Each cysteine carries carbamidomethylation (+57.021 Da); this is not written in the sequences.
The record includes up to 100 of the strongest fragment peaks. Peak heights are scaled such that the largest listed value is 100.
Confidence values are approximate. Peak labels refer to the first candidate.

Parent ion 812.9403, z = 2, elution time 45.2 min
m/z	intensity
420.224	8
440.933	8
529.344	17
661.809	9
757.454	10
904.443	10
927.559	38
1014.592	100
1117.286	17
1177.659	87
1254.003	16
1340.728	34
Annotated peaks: y10 = 1014.592 | y11 = 1177.659 | y9 = 927.559 | y12 = 1340.728 | y5 = 529.344 | y7 = 757.454
Peptide: GINYYSGLIDGLIAR
Chance of being right: 90%
Runners-up: -
PTMs: none
Calculated monoisotopic mass: 1623.8621 Da
Precursor mass error: +2.5 ppm
Share of listed intensity explained: 81%
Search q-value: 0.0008
Precursor neutral mass: 1623.866 Da
Termini: one end was not made by the enzyme

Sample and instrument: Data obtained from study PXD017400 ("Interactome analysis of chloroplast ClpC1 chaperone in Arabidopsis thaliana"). The biological material was derived from Arabidopsis thaliana. Conditions of this sample: material: rosette leaf, StrepTactin affinity eluate. Protein digestion was performed with trypsin. Instrument used: Q Exactive.